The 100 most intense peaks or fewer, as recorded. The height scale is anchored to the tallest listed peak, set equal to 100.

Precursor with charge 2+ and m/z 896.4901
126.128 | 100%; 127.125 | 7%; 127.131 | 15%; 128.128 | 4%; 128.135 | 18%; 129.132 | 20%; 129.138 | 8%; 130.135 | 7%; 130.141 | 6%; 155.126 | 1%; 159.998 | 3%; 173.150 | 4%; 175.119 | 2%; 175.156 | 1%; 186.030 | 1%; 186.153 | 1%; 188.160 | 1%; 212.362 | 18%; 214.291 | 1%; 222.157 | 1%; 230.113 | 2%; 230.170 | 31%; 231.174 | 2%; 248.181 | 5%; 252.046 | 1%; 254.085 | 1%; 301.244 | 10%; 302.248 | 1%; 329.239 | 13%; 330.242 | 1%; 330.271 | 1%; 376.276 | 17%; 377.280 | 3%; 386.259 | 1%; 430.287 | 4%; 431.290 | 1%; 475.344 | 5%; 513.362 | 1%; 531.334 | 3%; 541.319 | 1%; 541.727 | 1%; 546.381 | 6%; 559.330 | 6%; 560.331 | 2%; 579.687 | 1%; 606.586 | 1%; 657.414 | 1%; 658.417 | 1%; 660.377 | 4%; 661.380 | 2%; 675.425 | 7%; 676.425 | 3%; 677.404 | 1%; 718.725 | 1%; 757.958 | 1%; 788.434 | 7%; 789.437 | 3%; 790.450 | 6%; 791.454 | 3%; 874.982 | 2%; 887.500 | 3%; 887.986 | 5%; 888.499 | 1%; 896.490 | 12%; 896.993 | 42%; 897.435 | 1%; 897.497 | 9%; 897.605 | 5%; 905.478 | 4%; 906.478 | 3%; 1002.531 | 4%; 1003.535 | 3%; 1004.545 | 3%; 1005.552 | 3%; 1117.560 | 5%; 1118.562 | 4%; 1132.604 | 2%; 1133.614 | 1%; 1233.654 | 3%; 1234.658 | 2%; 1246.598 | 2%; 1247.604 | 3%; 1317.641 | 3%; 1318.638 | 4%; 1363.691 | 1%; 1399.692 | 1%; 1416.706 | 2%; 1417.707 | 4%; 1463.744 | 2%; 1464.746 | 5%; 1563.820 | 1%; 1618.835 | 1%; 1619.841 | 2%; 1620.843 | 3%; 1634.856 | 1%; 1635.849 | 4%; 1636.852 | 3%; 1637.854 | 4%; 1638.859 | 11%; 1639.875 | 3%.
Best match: [+229.1629]-VTETQVDDEAVK[+229.1629] (99%)
Elemental formula: C71[13C]8H132N16[15N]2O28 | Precursor mass error: -0.6 ppm | Share of listed intensity explained: 72% | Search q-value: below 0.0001 | Neutral mass: 1790.966 Da | Order not fixed by the main ion series: none
Ion assignments:
126.13 → reporter ion
127.13 → reporter ion
127.13 → reporter ion
128.13 → reporter ion
128.14 → reporter ion
129.13 → reporter ion
129.14 → reporter ion
130.14 → reporter ion
130.14 → reporter ion
230.11 → int TQ
230.17 → tag ion
231.17 → tag ion isotope
301.24 → a1
302.25 → a1 isotope
329.24 → b1
330.24 → b1 isotope
376.28 → y1
377.28 → y1 isotope
430.29 → b2
431.29 → b2 isotope
475.34 → y2
531.33 → a3
541.32 → b3-H2O
546.38 → y3
559.33 → b3
560.33 → b3 isotope
657.41 → y4-H2O
660.38 → b4
661.38 → b4 isotope
675.43 → y4
676.43 → y4 isotope
788.43 → b5
789.44 → b5 isotope
790.45 → y5
791.45 → y5 isotope
887.50 → b6
887.99 → precursor-NH3 2+
888.50 → b6 isotope
896.49 → precursor 2+
905.48 → y6
906.48 → y6 isotope
1002.53 → b7
1003.54 → b7 isotope
1004.55 → y7
1005.55 → y7 isotope
1117.56 → b8
1118.56 → b8 isotope
1132.60 → y8
1133.61 → y8 isotope
1233.65 → y9
1234.66 → y9 isotope
1246.60 → b9
1247.60 → b9 isotope
1317.64 → b10
1318.64 → b10 isotope
1416.71 → b11
1463.74 → y11

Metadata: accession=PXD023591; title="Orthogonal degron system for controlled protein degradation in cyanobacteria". Sample source (organism): Synechococcus elongatus PCC 7942 = FACHB-805. Experimental condition: strain: PCC 7942; method: TMT labelling, nanoLC-MS/MS Q Exactive HF-X, HCD DDA; mixed conditions: uninduced, 2 h induced, 4 h induced degron system (3 replicates each). Protease used: trypsin.